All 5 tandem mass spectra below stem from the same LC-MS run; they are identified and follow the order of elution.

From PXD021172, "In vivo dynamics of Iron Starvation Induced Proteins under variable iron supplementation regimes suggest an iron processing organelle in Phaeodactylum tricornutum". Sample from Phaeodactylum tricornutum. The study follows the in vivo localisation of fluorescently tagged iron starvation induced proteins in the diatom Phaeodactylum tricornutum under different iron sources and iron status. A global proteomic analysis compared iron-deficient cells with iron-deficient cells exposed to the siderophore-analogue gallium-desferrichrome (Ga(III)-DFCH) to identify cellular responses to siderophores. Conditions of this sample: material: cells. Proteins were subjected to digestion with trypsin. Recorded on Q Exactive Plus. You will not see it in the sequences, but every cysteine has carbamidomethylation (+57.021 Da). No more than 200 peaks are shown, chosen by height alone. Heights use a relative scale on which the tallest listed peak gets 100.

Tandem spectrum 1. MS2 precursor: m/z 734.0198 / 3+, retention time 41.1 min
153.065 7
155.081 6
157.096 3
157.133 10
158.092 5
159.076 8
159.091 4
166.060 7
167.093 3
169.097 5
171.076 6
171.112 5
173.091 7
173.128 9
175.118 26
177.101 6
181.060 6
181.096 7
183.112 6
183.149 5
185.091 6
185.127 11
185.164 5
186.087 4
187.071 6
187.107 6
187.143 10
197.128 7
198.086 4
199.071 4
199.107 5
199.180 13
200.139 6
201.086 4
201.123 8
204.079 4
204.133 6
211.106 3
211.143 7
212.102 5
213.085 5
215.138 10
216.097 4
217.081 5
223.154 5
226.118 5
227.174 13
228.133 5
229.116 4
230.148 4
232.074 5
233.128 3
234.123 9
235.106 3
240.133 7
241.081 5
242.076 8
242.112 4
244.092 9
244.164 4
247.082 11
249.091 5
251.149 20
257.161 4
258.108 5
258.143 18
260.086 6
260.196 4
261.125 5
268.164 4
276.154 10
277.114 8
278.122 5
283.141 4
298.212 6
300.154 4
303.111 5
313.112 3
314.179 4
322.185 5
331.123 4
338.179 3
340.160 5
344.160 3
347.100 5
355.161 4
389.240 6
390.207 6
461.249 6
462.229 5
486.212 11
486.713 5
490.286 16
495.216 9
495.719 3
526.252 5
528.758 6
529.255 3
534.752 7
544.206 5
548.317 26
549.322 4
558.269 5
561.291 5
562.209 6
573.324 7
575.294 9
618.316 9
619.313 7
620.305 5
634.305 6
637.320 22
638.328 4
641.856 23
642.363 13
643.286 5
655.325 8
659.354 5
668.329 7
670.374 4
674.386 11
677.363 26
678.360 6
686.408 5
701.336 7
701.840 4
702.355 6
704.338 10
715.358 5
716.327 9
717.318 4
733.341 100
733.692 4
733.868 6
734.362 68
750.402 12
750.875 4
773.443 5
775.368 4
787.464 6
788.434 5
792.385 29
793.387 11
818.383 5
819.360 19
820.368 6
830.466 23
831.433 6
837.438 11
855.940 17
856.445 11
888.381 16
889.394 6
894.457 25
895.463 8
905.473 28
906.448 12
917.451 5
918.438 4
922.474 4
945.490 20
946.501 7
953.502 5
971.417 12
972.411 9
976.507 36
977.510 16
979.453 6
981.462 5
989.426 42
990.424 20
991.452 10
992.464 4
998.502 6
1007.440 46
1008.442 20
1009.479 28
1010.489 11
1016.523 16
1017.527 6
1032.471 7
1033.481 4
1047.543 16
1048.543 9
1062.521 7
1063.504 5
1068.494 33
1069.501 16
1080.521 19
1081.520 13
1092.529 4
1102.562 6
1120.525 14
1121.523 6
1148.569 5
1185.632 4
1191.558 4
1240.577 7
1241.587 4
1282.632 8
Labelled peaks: 169.10 = b2-NH3, 242.08 = internal DGS-H2O, 244.09 = internal ADG, 258.14 = y2-H2O, 260.09 = internal DGS, 276.15 = y2, 300.15 = internal LAD, 314.18 = b3, 331.12 = internal ADGS, 344.16 = b6-NH3++, 389.24 = y3, 461.25 = b4, 490.29 = y4, 495.22 = b9-H2O++, 495.72 = b9-H2O++ isotope, 558.27 = b5-NH3, 573.32 = y5-CH4SO, 575.29 = b5, 637.32 = y5, 638.33 = y5 isotope, 686.41 = y6-CH4SO, 704.34 = b6, 750.40 = y6, 773.44 = y7-CH4SO, 819.36 = b7, 820.37 = b7 isotope, 837.44 = y7, 888.38 = b8-H2O, 894.46 = y8, 895.46 = y8 isotope, 945.49 = y9-CH4SO, 946.50 = y9-CH4SO isotope, 989.43 = b9-H2O, 990.42 = b9-H2O isotope, 1007.44 = b9, 1008.44 = b9 isotope, 1009.48 = y9, 1010.49 = y9 isotope, 1016.52 = y10-CH4SO, 1017.53 = y10-CH4SO isotope, 1063.50 = y10-NH3, 1080.52 = y10, 1081.52 = y10 isotope, 1092.53 = a10, 1120.53 = b10, 1121.52 = b10 isotope, 1191.56 = b11
Best hit: KGQFNEDSTLADGSLM(+15.99)TIEK
Estimated confidence: 0.99

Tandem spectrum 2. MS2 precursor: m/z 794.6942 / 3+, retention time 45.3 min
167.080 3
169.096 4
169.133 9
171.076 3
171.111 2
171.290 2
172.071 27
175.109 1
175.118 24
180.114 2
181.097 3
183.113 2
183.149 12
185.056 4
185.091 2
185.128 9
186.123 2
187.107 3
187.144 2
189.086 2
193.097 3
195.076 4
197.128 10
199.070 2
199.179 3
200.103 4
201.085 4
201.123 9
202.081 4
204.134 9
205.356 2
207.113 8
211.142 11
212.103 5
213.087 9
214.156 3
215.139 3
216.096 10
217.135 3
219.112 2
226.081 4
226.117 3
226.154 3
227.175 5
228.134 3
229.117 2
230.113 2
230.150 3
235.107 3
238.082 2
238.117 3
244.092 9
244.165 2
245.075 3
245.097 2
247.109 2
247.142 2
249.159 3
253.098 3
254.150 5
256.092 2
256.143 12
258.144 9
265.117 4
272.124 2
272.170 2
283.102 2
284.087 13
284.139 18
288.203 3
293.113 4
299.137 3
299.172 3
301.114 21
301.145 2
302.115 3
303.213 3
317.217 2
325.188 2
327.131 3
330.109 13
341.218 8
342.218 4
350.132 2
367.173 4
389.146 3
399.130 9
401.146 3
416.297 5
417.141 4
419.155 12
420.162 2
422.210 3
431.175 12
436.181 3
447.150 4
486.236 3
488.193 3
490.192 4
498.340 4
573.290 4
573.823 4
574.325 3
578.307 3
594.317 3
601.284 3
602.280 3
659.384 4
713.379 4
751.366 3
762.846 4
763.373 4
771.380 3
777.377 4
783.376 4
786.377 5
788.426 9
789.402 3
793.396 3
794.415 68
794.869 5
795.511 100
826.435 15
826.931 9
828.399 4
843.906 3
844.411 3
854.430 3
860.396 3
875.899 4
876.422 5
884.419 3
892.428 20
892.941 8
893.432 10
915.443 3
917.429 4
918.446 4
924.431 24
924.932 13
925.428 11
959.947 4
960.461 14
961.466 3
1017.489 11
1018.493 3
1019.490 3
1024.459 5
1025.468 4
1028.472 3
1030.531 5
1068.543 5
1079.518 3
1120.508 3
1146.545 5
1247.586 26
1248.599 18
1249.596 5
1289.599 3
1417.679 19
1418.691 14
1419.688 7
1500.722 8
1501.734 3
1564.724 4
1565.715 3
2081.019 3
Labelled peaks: 172.07 = b2, 283.10 = b3-H2O, 284.09 = b3-NH3, 301.11 = b3, 302.12 = b3 isotope, 303.21 = y2, 416.30 = y3, 431.18 = internal PWM(+15.99), 447.15 = b4-NH3, 488.19 = internal PWM(+15.99)G, 659.38 = y5, 788.43 = y6, 843.91 = y14-CH4SO++, 844.41 = y14-CH4SO++ isotope, 875.90 = y14++, 892.43 = y15-CH4SO++, 924.43 = y15++, 924.93 = y15++ isotope, 925.43 = y15++ 2nd isotope, 959.95 = y16++, 1017.49 = y8, 1018.49 = y8 isotope, 1019.49 = y8 2nd isotope, 1146.55 = y9, 1247.59 = y10, 1248.60 = y10 isotope, 1249.60 = y10 2nd isotope, 1417.68 = y12, 1418.69 = y12 isotope, 1419.69 = y12 2nd isotope, 1500.72 = y13-CH4SO, 1501.73 = y13-CH4SO isotope, 1564.72 = y13, 1565.72 = y13 isotope
Best hit: GNEYAPWM(+15.99)GITENDENEIRK
Estimated confidence: 0.99

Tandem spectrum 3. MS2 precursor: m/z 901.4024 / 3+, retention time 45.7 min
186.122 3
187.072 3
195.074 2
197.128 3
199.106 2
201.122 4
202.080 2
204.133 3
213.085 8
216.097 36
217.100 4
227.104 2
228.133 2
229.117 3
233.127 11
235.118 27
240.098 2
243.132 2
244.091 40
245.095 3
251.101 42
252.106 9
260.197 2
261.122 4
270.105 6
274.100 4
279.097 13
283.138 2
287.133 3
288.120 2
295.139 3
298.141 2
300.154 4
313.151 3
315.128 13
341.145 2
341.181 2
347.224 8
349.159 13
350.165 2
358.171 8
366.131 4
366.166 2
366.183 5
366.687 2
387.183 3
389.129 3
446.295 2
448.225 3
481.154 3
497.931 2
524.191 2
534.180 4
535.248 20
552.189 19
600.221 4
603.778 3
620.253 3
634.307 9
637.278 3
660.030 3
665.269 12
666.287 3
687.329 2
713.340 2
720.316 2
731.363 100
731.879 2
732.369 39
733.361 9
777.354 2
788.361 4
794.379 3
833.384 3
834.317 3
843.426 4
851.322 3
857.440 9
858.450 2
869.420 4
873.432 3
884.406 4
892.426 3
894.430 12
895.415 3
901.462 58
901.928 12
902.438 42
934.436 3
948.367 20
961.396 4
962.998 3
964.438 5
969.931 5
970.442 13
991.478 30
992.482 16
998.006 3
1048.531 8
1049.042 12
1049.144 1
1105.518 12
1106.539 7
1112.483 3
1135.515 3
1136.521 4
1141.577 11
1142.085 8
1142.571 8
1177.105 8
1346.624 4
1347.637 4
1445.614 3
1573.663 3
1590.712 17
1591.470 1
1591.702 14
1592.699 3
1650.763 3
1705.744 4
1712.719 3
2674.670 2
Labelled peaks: 187.07 = internal DA, 197.13 = internal VP, 233.13 = internal PY-CO, 235.12 = internal PH, 251.10 = a2, 252.11 = internal HN, 261.12 = internal PY, 274.10 = internal SDA, 279.10 = b2, 287.13 = y2-NH3, 300.15 = internal DAI, 341.18 = internal PVGS, 349.16 = internal PHN, 350.17 = internal PHN isotope, 358.17 = internal PYP, 366.13 = b3, 366.18 = y7++, 366.69 = y7++ isotope, 387.18 = internal SDAI, 389.13 = internal SGED, 448.23 = internal VPHN, 481.15 = b4, 534.18 = b5-H2O, 535.25 = y5, 552.19 = b5, 600.22 = internal PSGEDN, 634.31 = y6, 637.28 = a6, 665.27 = b6, 666.29 = y12-H2O++, 713.34 = y7-H2O, 731.36 = y7, 732.37 = y7 isotope, 894.43 = y8, 895.42 = precursor-H2O+++, 961.40 = y18-NH3++, 969.93 = y18++, 991.48 = y9, 992.48 = y9 isotope, 1105.52 = y10, 1112.48 = b10, 1573.66 = y15-NH3, 1590.71 = y15, 1591.70 = y15 isotope, 1592.70 = y15 2nd isotope
Best hit: DYSDAIVPHNPSGEDNPYPVGSSER
Estimated confidence: 0.99

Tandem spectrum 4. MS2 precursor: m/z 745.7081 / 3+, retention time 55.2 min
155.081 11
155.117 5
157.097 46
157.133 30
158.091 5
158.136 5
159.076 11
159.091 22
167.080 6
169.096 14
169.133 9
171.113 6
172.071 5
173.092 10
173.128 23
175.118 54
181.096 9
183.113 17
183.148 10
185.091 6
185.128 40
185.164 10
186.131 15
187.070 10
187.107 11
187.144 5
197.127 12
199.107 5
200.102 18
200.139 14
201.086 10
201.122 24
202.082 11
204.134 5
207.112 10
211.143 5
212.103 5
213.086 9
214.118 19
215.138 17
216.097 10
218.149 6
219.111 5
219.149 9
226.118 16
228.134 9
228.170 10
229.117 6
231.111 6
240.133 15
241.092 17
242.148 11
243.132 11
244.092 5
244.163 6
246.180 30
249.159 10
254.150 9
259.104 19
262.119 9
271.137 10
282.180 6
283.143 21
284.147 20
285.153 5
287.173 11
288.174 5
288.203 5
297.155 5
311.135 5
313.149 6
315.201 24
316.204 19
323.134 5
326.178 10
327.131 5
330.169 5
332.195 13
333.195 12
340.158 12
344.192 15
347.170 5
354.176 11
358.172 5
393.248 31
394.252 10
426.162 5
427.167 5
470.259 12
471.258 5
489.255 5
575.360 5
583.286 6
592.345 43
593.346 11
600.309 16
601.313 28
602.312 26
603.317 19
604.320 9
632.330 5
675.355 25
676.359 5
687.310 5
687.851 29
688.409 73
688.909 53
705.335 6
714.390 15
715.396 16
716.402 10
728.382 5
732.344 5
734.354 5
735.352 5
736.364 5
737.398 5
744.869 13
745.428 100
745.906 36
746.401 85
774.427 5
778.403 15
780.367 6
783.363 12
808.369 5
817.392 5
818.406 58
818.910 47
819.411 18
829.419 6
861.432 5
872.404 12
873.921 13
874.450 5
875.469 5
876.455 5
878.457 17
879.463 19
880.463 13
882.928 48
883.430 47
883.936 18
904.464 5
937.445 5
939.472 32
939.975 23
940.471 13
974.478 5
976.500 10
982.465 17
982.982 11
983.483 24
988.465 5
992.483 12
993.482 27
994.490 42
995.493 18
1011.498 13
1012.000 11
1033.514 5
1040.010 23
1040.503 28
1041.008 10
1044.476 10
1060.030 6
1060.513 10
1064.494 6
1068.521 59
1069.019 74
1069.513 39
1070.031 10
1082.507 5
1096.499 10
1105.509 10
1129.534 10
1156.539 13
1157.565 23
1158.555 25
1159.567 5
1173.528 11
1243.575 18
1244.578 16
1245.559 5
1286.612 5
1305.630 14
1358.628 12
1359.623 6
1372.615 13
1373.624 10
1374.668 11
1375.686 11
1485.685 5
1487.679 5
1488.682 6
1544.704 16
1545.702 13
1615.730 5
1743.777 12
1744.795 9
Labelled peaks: 157.10 = b2, 172.07 = internal GGG, 197.13 = y3++, 202.08 = internal GGS, 214.12 = b3, 228.17 = y2-H2O, 246.18 = y2, 259.10 = internal GGGS, 271.14 = b4, 340.16 = b5-H2O, 347.17 = internal AQF, 358.17 = b5, 393.25 = y3, 394.25 = y3 isotope, 592.35 = y5, 593.35 = y5 isotope, 687.85 = y12++, 736.36 = y13-NH3++, 778.40 = y7, 818.41 = y14++, 818.91 = y14++ isotope, 819.41 = y14++ 2nd isotope, 873.92 = y15-H2O++, 882.93 = y15++, 883.43 = y15++ isotope, 883.94 = y15++ 2nd isotope, 939.47 = y16++, 939.98 = y16++ isotope, 940.47 = y16++ 2nd isotope, 974.48 = y17-NH3++, 982.98 = y17++, 983.48 = y17++ isotope, 1011.50 = y18++, 1012.00 = y18++ isotope, 1040.01 = y19++, 1040.50 = y19++ isotope, 1041.01 = y19++ 2nd isotope, 1068.52 = y20++, 1069.02 = y20++ isotope, 1069.51 = y20++ 2nd isotope
Best hit: VGGGSLEFNPLRDDADAQFVK
Estimated confidence: 0.99

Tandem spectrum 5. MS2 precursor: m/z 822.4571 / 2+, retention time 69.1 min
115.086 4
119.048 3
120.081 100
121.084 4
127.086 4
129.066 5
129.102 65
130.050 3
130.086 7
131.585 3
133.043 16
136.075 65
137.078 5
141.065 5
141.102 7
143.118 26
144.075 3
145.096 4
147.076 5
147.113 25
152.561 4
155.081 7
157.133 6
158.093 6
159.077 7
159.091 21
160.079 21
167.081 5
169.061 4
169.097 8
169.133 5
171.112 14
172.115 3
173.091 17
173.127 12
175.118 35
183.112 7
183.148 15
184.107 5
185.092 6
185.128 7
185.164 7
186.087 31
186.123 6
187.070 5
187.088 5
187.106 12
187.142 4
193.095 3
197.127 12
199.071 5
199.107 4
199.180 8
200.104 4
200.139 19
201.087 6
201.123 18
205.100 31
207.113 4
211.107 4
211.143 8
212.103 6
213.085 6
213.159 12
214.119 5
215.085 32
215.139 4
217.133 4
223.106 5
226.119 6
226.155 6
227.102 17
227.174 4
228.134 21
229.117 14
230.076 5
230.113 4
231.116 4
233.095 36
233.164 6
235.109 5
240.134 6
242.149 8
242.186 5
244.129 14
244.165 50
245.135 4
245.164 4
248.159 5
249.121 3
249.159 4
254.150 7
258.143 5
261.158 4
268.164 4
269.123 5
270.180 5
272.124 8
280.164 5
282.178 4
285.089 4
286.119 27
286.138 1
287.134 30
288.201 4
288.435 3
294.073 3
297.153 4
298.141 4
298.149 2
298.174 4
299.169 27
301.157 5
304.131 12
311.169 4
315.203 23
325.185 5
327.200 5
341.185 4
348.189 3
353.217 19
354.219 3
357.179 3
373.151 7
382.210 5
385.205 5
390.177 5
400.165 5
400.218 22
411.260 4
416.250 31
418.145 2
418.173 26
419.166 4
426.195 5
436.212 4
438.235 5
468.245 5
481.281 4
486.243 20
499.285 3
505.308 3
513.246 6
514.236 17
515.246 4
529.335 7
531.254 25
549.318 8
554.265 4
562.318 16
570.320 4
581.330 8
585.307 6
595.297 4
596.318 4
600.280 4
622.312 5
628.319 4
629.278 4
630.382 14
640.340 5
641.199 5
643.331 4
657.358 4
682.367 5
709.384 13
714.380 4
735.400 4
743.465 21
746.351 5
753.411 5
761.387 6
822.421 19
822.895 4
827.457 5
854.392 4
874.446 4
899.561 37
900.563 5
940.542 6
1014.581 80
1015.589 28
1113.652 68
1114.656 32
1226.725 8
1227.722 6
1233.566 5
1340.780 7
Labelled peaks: 129.10 = y1-H2O, 130.09 = y1-NH3, 147.11 = y1, 205.10 = a2, 215.09 = b2-H2O, 226.16 = y2-H2O, 233.10 = b2, 244.17 = y2, 269.12 = internal TAN-H2O, 270.18 = internal GVL, 272.12 = internal VDG, 286.12 = b3-H2O, 287.13 = internal TAN, 298.17 = y3-NH3, 299.17 = internal ANL, 304.13 = b3, 315.20 = y3, 327.20 = internal NLV, 385.21 = internal LVDG, 400.17 = b4-H2O, 400.22 = internal TANL, 416.25 = y4, 418.17 = b4, 499.29 = y10-NH3++, 513.25 = b5-H2O, 514.24 = b5-NH3, 529.34 = y5, 531.25 = b5, 630.38 = y6, 743.47 = y7, 899.56 = y9, 900.56 = y9 isotope, 1014.58 = y10, 1015.59 = y10 isotope, 1113.65 = y11, 1114.66 = y11 isotope, 1226.73 = y12, 1227.72 = y12 isotope, 1340.78 = y13
Best hit: MTANLVDGVLTLTAPK
Estimated confidence: 0.99